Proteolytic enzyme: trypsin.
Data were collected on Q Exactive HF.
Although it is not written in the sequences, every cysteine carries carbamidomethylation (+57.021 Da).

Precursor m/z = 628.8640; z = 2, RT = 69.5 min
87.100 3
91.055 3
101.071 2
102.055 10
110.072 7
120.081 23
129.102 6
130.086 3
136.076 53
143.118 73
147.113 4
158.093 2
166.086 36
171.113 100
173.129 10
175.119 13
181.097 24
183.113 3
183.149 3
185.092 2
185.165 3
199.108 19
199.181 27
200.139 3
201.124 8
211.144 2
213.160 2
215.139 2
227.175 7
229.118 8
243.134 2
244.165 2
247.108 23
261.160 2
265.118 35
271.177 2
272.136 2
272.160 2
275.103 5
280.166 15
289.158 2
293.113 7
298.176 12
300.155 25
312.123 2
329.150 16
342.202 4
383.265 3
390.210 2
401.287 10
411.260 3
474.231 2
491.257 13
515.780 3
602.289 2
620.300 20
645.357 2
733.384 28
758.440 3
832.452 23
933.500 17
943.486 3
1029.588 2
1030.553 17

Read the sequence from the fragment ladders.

Since the precursor at m/z 628.8640 has charge 2+, its neutral mass is 1255.713 Da.

y series, reading in from the C-terminus, initial value water plus a proton (19.018):
y1 175.119: +156.101 = R
y3 390.210: +215.091 = a gap that could be N + T, or Q + S
y4 491.257: +101.047 = T
y5 620.300: +129.043 = E
y6 733.384: +113.084 = L/I
y7 832.452: +99.068 = V
y8 933.500: +101.048 = T
y9 1030.553: +97.053 = P
Gap between the last y ion and the whole peptide (MH+): 226.17 = tentatively L/I + L/I

From these steps alone: <gap 226.17>PTVLET<gap 215.091>R. Read L as L or I.

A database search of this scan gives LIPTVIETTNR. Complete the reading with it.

LI accounts for the 226.17 gap (calc. 226.168).
TN accounts for the 215.091 gap (calc. 215.091).
Whole peptide: calculated 1255.714 Da, measured 1255.713.

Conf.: 0.99
Ions assigned: 102.055 is immonium E, 158.093 is y1-NH3, 175.119 is y1, 199.181 is a2, 227.175 is b2, 272.136 is y2-NH3, 280.166 is PTV-H2O internal, 298.176 is PTV internal, 342.202 is VIE internal, 390.210 is y3, 411.260 is IPTV internal, 474.231 is y4-NH3, 491.257 is y4, 515.780 is y9^2, 602.289 is y5-H2O, 620.300 is y5, 733.384 is y6, 832.452 is y7, 933.500 is y8, 1030.553 is y9